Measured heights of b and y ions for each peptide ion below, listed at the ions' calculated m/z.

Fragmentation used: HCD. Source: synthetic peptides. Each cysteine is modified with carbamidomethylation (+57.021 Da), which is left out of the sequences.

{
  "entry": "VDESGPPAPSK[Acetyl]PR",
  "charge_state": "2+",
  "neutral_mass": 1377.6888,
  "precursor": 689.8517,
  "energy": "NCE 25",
  "ms2": [[215.103, 7.00, "b2"], [272.172, 12.00, "y2"], [344.145, 6.00, "b3"], [397.730, 1.00, "y7++"], [431.177, 5.00, "b4"], [442.277, 2.00, "y3"], [446.256, 100.00, "y8++"], [474.767, 9.00, "y9++"], [488.199, 6.00, "b5"], [518.283, 5.00, "y10++"], [529.309, 1.00, "y4"], [582.804, 6.00, "y11++"], [585.251, 3.00, "b6"], [626.362, 58.01, "y5"], [640.318, 3.00, "y12++"], [682.304, 1.00, "b7"], [697.399, 5.00, "y6"], [753.341, 18.99, "b8"], [794.452, 21.00, "y7"], [891.505, 29.00, "y8"], [948.526, 18.01, "y9"], [1035.558, 9.00, "y10"], [1107.532, 4.00, "b11"], [1164.601, 1.00, "y11"]]
}

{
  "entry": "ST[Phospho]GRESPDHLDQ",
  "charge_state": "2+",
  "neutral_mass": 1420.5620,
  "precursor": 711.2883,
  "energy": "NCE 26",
  "ms2": [[147.076, 18.99, "y1"], [262.103, 25.00, "y2"], [375.187, 22.00, "y3"], [512.246, 27.00, "y4"], [524.198, 29.00, "b9++"], [577.265, 89.01, "y10++"], [580.740, 47.00, "b10++"], [611.219, 4.00, "b5"], [638.254, 100.00, "b11++"], [698.250, 12.00, "b6"], [724.326, 28.00, "y6"], [811.358, 13.00, "y7"], [910.330, 15.00, "b8"], [1047.389, 17.00, "b9"], [1160.473, 8.00, "b10"]]
}

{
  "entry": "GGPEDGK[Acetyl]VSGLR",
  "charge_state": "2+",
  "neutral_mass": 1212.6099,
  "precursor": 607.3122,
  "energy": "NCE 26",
  "ms2": [[175.119, 5.00, "y1"], [212.103, 5.00, "b3"], [288.203, 1.00, "y2"], [341.146, 7.00, "b4"], [345.224, 8.00, "y3"], [432.257, 23.00, "y4"], [456.173, 7.00, "b5"], [513.194, 1.00, "b6"], [531.325, 21.00, "y5"], [550.291, 100.00, "y10++"], [578.801, 7.00, "y11++"], [683.299, 4.00, "b7"], [701.430, 7.00, "y6"], [758.452, 31.01, "y7"], [782.368, 5.00, "b8"], [869.400, 1.00, "b9"], [873.479, 34.01, "y8"], [1002.521, 10.00, "y9"], [1039.505, 1.00, "b11"]]
}

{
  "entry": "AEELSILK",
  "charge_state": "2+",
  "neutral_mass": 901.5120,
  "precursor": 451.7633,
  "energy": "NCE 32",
  "ms2": [[147.113, 31.74, "y1"], [201.087, 84.13, "b2"], [260.197, 55.57, "y2"], [330.130, 11.11, "b3"], [373.281, 15.87, "y3"], [460.313, 58.74, "y4"], [573.397, 47.61, "y5"], [702.440, 100.00, "y6"], [831.482, 23.80, "y7"]]
}

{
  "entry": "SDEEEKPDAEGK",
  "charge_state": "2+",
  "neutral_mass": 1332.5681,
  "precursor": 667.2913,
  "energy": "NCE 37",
  "ms2": [[147.113, 14.00, "y1"], [203.066, 56.01, "b2"], [204.134, 58.98, "y2"], [332.109, 28.00, "b3"], [333.177, 10.00, "y3"], [372.698, 2.00, "y7++"], [404.214, 30.00, "y4"], [461.151, 14.00, "b4"], [501.741, 1.00, "y9++"], [519.241, 7.00, "y5"], [566.262, 5.00, "y10++"], [590.194, 5.00, "b5"], [616.294, 100.00, "y6"], [623.775, 4.00, "y11++"], [718.289, 2.00, "b6"], [744.389, 22.00, "y7"], [873.431, 17.00, "y8"], [930.369, 3.00, "b8"], [1002.474, 9.00, "y9"], [1130.448, 3.00, "b10"], [1131.516, 4.00, "y10"]]
}

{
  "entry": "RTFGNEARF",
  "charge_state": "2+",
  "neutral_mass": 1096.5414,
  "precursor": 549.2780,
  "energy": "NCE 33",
  "ms2": [[166.086, 14.28, "y1"], [393.224, 85.69, "y3"], [466.738, 57.13, "b8++"], [576.289, 28.56, "b5"], [693.331, 28.56, "y6"], [705.331, 100.00, "b6"], [776.369, 42.85, "b7"], [840.400, 28.56, "y7"], [941.448, 42.85, "y8"]]
}

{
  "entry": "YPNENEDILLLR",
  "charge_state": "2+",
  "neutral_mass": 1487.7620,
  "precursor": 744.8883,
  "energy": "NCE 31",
  "ms2": [[175.119, 14.00, "y1"], [261.123, 14.00, "b2"], [288.203, 15.00, "y2"], [375.166, 6.00, "b3"], [401.287, 17.00, "y3"], [504.209, 7.00, "b4"], [514.371, 23.00, "y4"], [614.830, 2.00, "y10++"], [618.252, 2.00, "b5"], [627.455, 28.00, "y5"], [663.357, 100.00, "y11++"], [742.482, 26.00, "y6"], [862.321, 4.00, "b7"], [871.525, 22.00, "y7"], [985.568, 48.00, "y8"], [1088.490, 2.00, "b9"], [1114.610, 34.01, "y9"], [1228.653, 60.01, "y10"], [1325.706, 7.00, "y11"]]
}

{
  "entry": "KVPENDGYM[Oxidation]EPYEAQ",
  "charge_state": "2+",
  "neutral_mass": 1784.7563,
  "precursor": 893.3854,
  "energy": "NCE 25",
  "ms2": [[147.076, 75.00, "y1"], [218.114, 100.00, "y2"], [228.171, 50.00, "b2"], [325.223, 1.00, "b3"], [347.156, 20.00, "y3"], [454.266, 7.00, "b4"], [510.219, 4.00, "y4"], [525.732, 2.00, "b9++"], [568.309, 5.00, "b5"], [590.253, 22.00, "b10++"], [607.272, 100.00, "y5"], [638.779, 15.00, "b11++"], [683.336, 15.00, "b6"], [720.311, 23.00, "b12++"], [736.315, 13.00, "y6"], [740.357, 4.00, "b7"], [784.832, 70.02, "b13++"], [820.351, 79.98, "b14++"], [883.350, 7.00, "y7"], [903.421, 16.00, "b8"], [1046.414, 2.00, "y8"], [1050.456, 23.00, "b9"], [1103.435, 3.00, "y9"], [1179.499, 85.01, "b10"], [1218.462, 2.00, "y10"], [1276.551, 3.00, "b11"], [1332.505, 2.00, "y11"], [1439.615, 13.00, "b12"], [1558.600, 8.00, "y13"], [1568.657, 11.00, "b13"], [1639.694, 5.00, "b14"]]
}

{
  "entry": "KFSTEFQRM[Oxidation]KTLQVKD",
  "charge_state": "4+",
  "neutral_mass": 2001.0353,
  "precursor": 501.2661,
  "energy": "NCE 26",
  "ms2": [[134.045, 11.11, "y1"], [470.590, 11.11, "y11+++"], [489.267, 11.11, "y4"], [576.298, 55.57, "y14+++"], [625.321, 100.00, "y15+++"]]
}